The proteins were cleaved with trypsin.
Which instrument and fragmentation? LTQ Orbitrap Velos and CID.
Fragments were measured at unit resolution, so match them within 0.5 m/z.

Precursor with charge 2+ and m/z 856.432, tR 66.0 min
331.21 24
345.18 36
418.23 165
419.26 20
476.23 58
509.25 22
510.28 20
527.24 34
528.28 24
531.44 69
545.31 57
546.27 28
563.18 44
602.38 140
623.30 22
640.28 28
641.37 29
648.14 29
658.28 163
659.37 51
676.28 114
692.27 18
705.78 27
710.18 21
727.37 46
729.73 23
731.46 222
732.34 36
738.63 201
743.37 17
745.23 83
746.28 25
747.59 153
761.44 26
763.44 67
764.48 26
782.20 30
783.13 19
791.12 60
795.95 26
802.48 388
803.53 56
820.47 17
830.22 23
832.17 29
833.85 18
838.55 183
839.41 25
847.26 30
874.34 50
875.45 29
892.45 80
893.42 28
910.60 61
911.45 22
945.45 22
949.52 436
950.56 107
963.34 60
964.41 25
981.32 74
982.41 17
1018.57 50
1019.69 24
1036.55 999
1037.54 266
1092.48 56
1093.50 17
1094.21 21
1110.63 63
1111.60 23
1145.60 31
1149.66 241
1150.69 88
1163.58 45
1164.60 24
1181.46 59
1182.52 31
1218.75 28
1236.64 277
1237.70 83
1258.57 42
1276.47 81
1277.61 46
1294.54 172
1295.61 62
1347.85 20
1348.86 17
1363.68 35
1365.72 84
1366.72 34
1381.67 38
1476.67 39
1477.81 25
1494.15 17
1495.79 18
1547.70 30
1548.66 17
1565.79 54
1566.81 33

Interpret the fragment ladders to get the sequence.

Since the precursor at m/z 856.432 has charge 2+, its neutral mass is 1710.849 Da.

y-ion series, C-terminus onward, starting at 19.018 (water plus a proton):
y? 331.21: +312.19 = maybe R + R
y? 418.23: +87.02 = S
y? 531.44: +113.21 = L/I
y? 602.38: +70.94 = A
y? 731.46: +129.08 = E
y? 802.48: +71.02 = A
y? 949.52: +147.04 = F
y? 1036.55: +87.03 = S
y? 1149.66: +113.11 = L/I
y? 1236.64: +86.98 = S
y? 1365.72: +129.08 = E
The gap from the last y ion to the whole peptide (MH+) is 346.14, which corresponds to residues not identified by this step

b series, read from the N-terminus, beginning at a proton (1.007):
b? 476.23: +475.22 = residues not identified by this step
b? 563.18: +86.95 = S
b? 676.28: +113.10 = L/I
b? 763.44: +87.16 = S
b? 1181.46: +418.02 = residues not identified by this step
b? 1294.54: +113.08 = L/I
b? 1381.67: +87.13 = S
b? 1565.79: +184.12 = possibly A + L/I, or P + S
Spacing between the final b ion and MH+ minus water: 128.06 = K/Q

Reading, N- to C-terminus: <gap 346.14>ESLSFAEALS<gap 184.12>(K/Q) (unresolved stretches are given as masses). I and L are not distinguished.

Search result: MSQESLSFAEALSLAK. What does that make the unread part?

346.14: MSQ, 346.131 by calculation
184.12: LA, 184.121 by calculation
Calculated mass 1710.850 Da; observed 1710.849 Da.

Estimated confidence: near certain
Marked peaks: 331.21 y3; 418.23 y4; 531.44 y5; 602.38 y6; 731.46 y7; 802.48 y8; 949.52 y9; 1036.55 y10; 1149.66 y11; 1236.64 y12; 1365.72 y13; 747.59 y14++; 476.23 b4; 563.18 b5; 676.28 b6; 763.44 b7; 1181.46 b11; 1294.54 b12; 1381.67 b13; 1565.79 b15; 1018.57 y10-H2O; 1218.75 y12-H2O; 738.63 y14-H2O++; 545.31 b5-H2O; 658.28 b6-H2O; 745.23 b7-H2O; 892.45 b8-H2O; 963.34 b9-H2O; 1092.48 b10-H2O; 1163.58 b11-H2O; 1276.47 b12-H2O; 1363.68 b13-H2O; 1547.70 b15-H2O; 419.26 y4 iso1; 732.34 y7 iso1; 764.48 b7 iso1; 803.53 y8 iso1; 950.56 y9 iso1; 1019.69 y10-H2O iso1; 1037.54 y10 iso1; 1150.69 y11 iso1; 1182.52 b11 iso1; 1237.70 y12 iso1; 1295.61 b12 iso1; 1366.72 y13 iso1; 1566.81 b15 iso1